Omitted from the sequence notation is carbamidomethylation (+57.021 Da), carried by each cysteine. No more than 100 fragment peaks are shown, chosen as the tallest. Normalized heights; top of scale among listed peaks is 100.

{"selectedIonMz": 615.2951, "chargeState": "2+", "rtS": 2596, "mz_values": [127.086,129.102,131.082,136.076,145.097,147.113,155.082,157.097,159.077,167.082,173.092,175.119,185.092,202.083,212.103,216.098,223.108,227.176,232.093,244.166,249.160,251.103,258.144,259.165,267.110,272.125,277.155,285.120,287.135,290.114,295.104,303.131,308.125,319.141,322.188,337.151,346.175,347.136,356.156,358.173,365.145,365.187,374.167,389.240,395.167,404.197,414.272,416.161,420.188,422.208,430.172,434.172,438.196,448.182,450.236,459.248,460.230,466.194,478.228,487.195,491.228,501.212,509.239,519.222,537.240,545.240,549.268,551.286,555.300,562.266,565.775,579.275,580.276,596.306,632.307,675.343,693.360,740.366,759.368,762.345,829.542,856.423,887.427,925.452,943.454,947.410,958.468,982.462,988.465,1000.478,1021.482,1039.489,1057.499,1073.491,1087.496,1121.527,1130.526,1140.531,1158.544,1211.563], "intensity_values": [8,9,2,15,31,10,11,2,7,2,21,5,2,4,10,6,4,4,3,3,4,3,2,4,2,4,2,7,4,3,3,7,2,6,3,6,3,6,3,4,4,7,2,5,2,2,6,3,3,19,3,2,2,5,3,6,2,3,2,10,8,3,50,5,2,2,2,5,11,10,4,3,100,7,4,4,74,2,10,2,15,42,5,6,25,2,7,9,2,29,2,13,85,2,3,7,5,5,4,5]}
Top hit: ATGGSYIASGSMK
Est. probability: 99%
Also possible: none found
Modified residues: none
Calculated monoisotopic mass: 1228.5758 Da
Intensity explained: 73%
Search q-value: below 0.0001
From protein: Proteasome subunit beta (g.22033, A0A1B6EXC8)
Location: 86-98
Residues the ladder does not order: S11-M12
Peaks accounted for:
147.113 → y1
365.187 → y3
422.208 → y4
509.239 → y5
580.276 → y6
693.360 → y7
856.423 → y8
943.454 → y9
1000.478 → y10
1057.499 → y11
1158.544 → y12
173.092 → b2
287.135 → b4
374.167 → b5
129.102 → y1-H2O
404.197 → y4-H2O
491.228 → y5-H2O
562.266 → y6-H2O
925.452 → y9-H2O
982.462 → y10-H2O
1039.489 → y11-H2O
1140.531 → y12-H2O
155.082 → b2-H2O
212.103 → b3-H2O
356.156 → b5-H2O
519.222 → b6-H2O
632.307 → b7-H2O
145.097 → a2
346.175 → a5
131.082 → internal-TG-CO
159.077 → internal-TG
202.083 → internal-GGS
216.098 → internal-TGG
223.108 → internal-SY-CO
232.093 → internal-SGS
249.160 → internal-YI-CO
251.103 → internal-SY
277.155 → internal-YI
290.114 → internal-GSY-H2O
303.131 → internal-TGGS
308.125 → internal-GSY
365.145 → internal-GGSY
136.076 → immonium Y

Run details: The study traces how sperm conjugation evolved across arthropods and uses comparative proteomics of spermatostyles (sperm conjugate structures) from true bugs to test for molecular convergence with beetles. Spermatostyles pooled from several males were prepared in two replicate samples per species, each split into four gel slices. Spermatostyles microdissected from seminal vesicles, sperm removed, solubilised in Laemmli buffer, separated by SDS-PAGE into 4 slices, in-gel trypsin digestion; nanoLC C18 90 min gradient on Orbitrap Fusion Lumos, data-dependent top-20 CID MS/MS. Conditions of this sample: organism: Cuerna striata; material: spermatostyles (pooled from several males); extract: SDS-PAGE gel slice, in-gel tryptic digest; fraction: gel slice 4. The proteins had been digested by trypsin. Spectra from Orbitrap Fusion Lumos.